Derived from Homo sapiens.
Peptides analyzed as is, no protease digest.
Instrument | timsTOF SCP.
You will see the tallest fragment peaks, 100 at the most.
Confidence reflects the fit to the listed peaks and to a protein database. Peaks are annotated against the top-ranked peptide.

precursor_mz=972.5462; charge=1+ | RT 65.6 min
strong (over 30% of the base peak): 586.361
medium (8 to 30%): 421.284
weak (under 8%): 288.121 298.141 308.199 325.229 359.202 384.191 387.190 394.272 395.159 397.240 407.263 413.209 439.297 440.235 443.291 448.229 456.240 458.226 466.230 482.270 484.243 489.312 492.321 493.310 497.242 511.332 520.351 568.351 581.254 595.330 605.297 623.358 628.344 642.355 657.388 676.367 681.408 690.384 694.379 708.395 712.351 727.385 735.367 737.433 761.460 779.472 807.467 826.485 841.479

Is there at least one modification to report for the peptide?
No, none.

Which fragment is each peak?
489.312 y4
586.361 y5 +P
657.388 y6 +A
387.190 b4
484.243 b5 +P
694.379 b7 +PL
807.467 b8 +L
466.230 b5-H2O
676.367 b7-H2O
779.472 a8
288.121 internal SEA
298.141 internal EAP
308.199 internal PPL
421.284 internal PPLL

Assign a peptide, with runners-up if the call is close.
VSEAPPLLF
Chance of being right: 99%
Runners-up: none close

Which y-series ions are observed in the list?
y4, y5 and y6.